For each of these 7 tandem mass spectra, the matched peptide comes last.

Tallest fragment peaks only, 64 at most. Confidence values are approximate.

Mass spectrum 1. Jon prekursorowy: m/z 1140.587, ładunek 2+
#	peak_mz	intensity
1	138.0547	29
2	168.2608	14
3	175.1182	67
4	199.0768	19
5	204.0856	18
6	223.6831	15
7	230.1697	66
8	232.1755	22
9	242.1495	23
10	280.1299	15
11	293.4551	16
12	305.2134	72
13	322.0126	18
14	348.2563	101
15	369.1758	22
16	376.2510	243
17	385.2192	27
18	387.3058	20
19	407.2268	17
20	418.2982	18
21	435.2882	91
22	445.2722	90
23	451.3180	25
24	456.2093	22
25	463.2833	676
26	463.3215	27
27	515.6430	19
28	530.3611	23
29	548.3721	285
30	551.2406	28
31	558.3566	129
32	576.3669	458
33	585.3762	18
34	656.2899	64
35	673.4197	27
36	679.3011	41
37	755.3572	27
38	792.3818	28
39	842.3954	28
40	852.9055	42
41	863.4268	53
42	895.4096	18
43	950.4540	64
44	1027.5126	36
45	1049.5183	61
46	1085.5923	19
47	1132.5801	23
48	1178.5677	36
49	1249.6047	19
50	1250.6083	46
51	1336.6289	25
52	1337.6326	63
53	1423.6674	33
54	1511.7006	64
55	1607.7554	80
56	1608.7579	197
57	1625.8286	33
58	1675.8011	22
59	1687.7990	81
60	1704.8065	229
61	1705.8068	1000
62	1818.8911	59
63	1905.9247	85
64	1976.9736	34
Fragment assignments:
175.12	y1 +R
551.24	y4 +C[+45.9877]NI
679.30	y5 +Q
792.38	y6 +I
863.43	y7 +A
950.45	y8 +S
1049.52	y9 +V
1178.57	y10 +E
1249.60	y11 +A
1336.63	y12 +S
1423.67	y13 +S
1607.76	y15 +PS
1704.81	y16 +P
852.91	y16(2+)
376.25	b1 +[+304.2071]-A
463.28	b2 +S
576.37	b3 +L
673.42	b4 +P
385.22	y3-NH3
1687.80	y16-NH3
445.27	b2-H2O
558.36	b3-H2O
348.26	a1
435.29	a2
548.37	a3
242.15	internal IQ
369.18	internal PPSS
456.21	internal PPSSS
305.21	tag ion
Possible sequences: {"[+304.2071]-ASLPPSSSAEVSAIQC[+45.9877]NIR": "90%"}

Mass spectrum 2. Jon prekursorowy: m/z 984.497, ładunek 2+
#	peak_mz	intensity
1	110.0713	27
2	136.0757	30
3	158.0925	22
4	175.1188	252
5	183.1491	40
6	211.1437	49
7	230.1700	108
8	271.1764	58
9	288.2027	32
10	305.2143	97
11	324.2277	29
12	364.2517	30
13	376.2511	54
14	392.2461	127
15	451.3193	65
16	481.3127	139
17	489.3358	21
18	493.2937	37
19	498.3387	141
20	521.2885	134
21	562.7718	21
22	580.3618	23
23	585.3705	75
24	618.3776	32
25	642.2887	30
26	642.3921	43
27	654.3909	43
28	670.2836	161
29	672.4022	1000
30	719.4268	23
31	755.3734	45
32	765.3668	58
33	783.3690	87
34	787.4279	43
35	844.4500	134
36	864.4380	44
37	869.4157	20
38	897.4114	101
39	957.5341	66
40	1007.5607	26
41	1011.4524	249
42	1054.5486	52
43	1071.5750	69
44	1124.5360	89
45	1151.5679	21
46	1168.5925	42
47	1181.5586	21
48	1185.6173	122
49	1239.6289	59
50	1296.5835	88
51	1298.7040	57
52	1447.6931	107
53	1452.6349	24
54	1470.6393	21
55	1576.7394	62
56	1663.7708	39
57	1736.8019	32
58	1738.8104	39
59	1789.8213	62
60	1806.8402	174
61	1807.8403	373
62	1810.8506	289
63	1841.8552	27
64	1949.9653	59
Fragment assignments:
175.12	y1 +R
288.20	y2 +I
498.34	y4 +PL
585.37	y5 +S
672.40	y6 +S
787.43	y7 +D
844.45	y8 +G
957.53	y9 +I
1071.58	y10 +N
1185.62	y11 +N
1298.70	y12 +L
1447.69	y13 +C[+45.9877]
1576.74	y14 +E
392.25	b1 +[+304.2071]-S
521.29	b2 +E
670.28	b3 +C[+45.9877]
783.37	b4 +L
897.41	b5 +N
1011.45	b6 +N
1124.54	b7 +I
1181.56	b8 +G
1296.58	b9 +D
1470.64	b11 +SS
158.09	y1-NH3
271.18	y2-NH3
481.31	y4-NH3
654.39	y6-H2O
1054.55	y10-NH3
1168.59	y11-NH3
1452.63	b11-H2O
1663.77	b13-NH3
364.25	a1
493.29	a2
642.29	a3
755.37	a4
869.42	a5
183.15	internal PL-CO
211.14	internal PL
324.23	internal PLI
305.21	tag ion
Possible sequences: {"[+304.2071]-SEC[+45.9877]LNNIGDSSPLIR": "90%"}

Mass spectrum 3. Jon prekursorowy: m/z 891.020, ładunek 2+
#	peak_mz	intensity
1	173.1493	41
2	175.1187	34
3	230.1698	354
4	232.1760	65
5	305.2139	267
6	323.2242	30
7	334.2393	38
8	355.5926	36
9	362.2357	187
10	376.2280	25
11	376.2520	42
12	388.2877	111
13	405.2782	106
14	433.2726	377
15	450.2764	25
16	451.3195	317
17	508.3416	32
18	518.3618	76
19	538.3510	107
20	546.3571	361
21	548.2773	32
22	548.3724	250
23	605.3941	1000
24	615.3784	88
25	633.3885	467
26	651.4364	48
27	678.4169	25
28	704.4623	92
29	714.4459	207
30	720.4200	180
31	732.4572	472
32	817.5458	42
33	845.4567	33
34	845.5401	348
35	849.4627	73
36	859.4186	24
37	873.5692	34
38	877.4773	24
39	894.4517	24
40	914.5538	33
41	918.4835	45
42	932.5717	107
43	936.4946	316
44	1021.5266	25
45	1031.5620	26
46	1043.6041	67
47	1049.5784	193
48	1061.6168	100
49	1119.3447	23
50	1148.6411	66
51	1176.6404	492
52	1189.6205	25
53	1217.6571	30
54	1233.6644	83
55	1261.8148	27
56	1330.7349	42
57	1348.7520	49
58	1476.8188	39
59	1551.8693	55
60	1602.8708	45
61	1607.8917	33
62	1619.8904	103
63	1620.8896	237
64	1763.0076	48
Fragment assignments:
451.32	y1 +K(tmtpro)
548.37	y2 +P
605.39	y3 +G
720.42	y4 +D
849.46	y5 +E
936.49	y6 +S
1049.58	y7 +I
1148.64	y8 +V
1348.75	y10 +LS
362.24	b1 +(tmtpro)-G
433.27	b2 +A
546.36	b3 +L
633.39	b4 +S
732.46	b5 +V
845.54	b6 +I
932.57	b7 +S
1061.62	b8 +E
1176.64	b9 +D
1233.66	b10 +G
918.48	y6-H2O
1031.56	y7-H2O
615.38	b4-H2O
714.45	b5-H2O
914.55	b7-H2O
1043.60	b8-H2O
334.24	a1
405.28	a2
518.36	a3
704.46	a5
817.55	a6
305.21	tag ion
Possible sequences: {"(tmtpro)-GALSVISEDGPK(tmtpro)": "99%"}

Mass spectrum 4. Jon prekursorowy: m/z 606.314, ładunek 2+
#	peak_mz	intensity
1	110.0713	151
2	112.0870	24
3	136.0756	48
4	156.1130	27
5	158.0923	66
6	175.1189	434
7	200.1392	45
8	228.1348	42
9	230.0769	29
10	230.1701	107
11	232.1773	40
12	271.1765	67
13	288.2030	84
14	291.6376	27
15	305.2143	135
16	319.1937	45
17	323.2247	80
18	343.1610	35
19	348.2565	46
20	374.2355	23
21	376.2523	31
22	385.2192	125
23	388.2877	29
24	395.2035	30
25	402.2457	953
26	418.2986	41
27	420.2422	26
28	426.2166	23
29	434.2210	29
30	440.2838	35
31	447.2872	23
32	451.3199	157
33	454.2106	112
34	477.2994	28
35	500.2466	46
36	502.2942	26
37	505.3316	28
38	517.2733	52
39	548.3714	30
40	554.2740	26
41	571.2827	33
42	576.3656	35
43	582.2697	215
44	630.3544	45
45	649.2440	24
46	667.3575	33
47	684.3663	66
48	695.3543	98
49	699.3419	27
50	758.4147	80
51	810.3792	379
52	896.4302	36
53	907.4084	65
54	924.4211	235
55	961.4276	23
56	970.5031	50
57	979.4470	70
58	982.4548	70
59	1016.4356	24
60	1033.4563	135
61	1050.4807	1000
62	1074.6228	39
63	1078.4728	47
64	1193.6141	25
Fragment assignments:
175.12	y1 +R
288.20	y2 +L
402.25	y3 +N
517.27	y4 +D
630.35	y5 +L
758.41	y6 +Q
454.21	b1 +[+304.2071]-C[+45.9877]
582.27	b2 +Q
695.35	b3 +L
810.38	b4 +D
924.42	b5 +N
158.09	y1-NH3
271.18	y2-NH3
385.22	y3-NH3
500.25	y4-NH3
426.22	a1
554.27	a2
667.36	a3
896.43	a5
200.14	internal NL-CO
228.13	internal NL
230.08	internal DN
343.16	internal LDN
112.09	imm. R-NH3
305.21	tag ion
Possible sequences: {"[+304.2071]-C[+45.9877]QLDNLR": "90%"}

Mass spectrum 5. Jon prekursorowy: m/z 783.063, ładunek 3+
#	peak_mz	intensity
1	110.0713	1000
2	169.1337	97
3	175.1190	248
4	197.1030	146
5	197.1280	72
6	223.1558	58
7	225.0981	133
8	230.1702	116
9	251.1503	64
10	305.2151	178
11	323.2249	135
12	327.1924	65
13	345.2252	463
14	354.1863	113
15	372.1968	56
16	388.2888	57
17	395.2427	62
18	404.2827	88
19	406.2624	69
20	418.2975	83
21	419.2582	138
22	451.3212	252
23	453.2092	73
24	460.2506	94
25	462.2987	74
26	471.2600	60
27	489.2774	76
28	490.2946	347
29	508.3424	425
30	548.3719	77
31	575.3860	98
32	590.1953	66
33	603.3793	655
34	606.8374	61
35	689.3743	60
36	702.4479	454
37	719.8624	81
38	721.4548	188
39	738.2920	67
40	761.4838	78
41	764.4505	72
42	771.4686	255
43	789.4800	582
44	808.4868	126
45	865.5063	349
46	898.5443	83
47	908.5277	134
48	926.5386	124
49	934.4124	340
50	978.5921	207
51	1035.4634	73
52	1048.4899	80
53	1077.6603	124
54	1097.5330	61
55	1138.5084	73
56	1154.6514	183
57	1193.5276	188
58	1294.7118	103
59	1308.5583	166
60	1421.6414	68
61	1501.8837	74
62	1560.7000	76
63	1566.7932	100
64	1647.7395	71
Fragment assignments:
175.12	y1 +R
345.23	y3 +IG
460.25	y4 +D
738.29	y6 +C[+45.9877]E
934.41	y8 +PV
1035.46	y9 +T
1193.53	y11 +GT
1308.56	y12 +D
1421.64	y13 +L
419.26	b1 +[+304.2071]-N
490.29	b2 +A
603.38	b3 +L
702.45	b4 +V
789.48	b5 +S
926.54	b6 +H
1154.65	b8 +LD
771.47	b5-H2O
908.53	b6-H2O
1294.71	b10-H2O
462.30	a2
575.39	a3
761.48	a5
898.54	a6
169.13	internal PV-CO
197.10	internal SH-CO
197.13	internal PV
223.16	internal HL-CO
225.10	internal SH
251.15	internal HL
453.21	internal SHLD
590.20	internal PVC[+45.9877]ED
110.07	imm. H
305.22	tag ion
Possible sequences: {"[+304.2071]-NALVSHLDGTTPVC[+45.9877]EDIGR": "90%"}

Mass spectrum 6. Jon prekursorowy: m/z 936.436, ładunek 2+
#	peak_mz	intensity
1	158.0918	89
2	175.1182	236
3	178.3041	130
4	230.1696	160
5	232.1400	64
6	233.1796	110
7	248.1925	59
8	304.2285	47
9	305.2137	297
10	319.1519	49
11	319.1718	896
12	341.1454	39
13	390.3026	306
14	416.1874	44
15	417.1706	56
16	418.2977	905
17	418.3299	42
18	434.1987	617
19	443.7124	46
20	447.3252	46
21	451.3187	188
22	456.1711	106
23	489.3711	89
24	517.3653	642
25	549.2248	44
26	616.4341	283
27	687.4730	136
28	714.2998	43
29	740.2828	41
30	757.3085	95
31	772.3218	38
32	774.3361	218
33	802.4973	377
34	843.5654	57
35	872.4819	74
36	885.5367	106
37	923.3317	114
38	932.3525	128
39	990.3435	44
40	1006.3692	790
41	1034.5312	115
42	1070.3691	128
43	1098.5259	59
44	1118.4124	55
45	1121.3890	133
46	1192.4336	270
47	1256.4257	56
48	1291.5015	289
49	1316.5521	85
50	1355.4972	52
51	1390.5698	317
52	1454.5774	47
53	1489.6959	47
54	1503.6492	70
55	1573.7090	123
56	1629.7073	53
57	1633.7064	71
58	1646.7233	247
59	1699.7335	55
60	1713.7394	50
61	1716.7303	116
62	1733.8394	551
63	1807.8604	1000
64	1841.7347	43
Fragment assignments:
175.12	y1 +R
232.14	y2 +G
319.17	y3 +S
434.20	y4 +D
549.22	y5 +D
774.34	y7 +PQ
923.33	y8 +C[+45.9877]
1070.37	y9 +M[+15.9949]
1256.43	y11 +AD
1355.50	y12 +V
1454.58	y13 +V
418.30	b1 +[+304.2071]-L
517.37	b2 +V
616.43	b3 +V
687.47	b4 +A
802.50	b5 +D
1098.53	b7 +M[+15.9949]C[+45.9877]
158.09	y1-NH3
416.19	y4-H2O
417.17	y4-NH3
757.31	y7-NH3
1006.37	y9-CH4SO
1121.39	y10-CH4SO
1192.43	y11-CH4SO
1291.50	y12-CH4SO
1390.57	y13-CH4SO
885.54	b6-CH4SO
1034.53	b7-CH4SO
1489.70	b11-CH4SO
390.30	a1
489.37	a2
341.15	internal PQD
456.17	internal PQDD
305.21	tag ion
Possible sequences: {"[+304.2071]-LVVADM[+15.9949]C[+45.9877]PQDDSGR": "90%"}

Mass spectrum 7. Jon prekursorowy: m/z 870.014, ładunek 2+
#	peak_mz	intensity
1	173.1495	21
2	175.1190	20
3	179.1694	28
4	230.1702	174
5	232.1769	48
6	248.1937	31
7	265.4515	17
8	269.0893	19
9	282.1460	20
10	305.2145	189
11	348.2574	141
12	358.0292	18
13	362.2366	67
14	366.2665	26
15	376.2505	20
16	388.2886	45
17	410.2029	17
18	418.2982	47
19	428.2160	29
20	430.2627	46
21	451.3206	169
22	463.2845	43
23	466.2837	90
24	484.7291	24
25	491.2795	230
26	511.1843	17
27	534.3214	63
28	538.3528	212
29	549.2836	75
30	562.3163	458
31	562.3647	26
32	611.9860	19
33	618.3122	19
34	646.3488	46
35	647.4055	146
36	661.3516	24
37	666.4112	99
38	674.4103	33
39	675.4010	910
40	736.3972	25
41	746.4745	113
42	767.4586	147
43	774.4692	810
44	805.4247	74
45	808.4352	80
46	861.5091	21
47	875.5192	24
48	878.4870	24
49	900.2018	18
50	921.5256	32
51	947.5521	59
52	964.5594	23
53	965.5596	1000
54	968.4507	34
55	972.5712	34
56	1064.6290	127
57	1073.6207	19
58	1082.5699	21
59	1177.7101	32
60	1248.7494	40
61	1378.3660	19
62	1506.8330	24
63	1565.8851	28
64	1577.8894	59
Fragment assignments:
451.32	y1 +K(tmtpro)
538.35	y2 +S
666.41	y3 +Q
767.46	y4 +T
965.56	y6 +PT
1064.63	y7 +V
1177.71	y8 +L
1248.75	y9 +A
362.24	b1 +(tmtpro)-G
491.28	b2 +E
562.32	b3 +A
675.40	b4 +L
774.47	b5 +V
972.57	b7 +PT
1073.62	b8 +T
947.55	y6-H2O
463.28	a2
534.32	a3
647.41	a4
746.47	a5
861.51	precursor-NH3(2+)
428.22	internal PTTQ
305.21	tag ion
Possible sequences: {"(tmtpro)-GEALVPTTQSK(tmtpro)": "99%"}

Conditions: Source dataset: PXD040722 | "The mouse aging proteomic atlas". Taxon: Mus musculus. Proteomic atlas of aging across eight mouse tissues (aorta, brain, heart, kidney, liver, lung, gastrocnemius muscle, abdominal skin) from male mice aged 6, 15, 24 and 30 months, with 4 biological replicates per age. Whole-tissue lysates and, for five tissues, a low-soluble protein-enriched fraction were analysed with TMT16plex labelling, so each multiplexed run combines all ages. Enzyme: trypsin. The mass spectrometer used for acquisition was Orbitrap Fusion Lumos.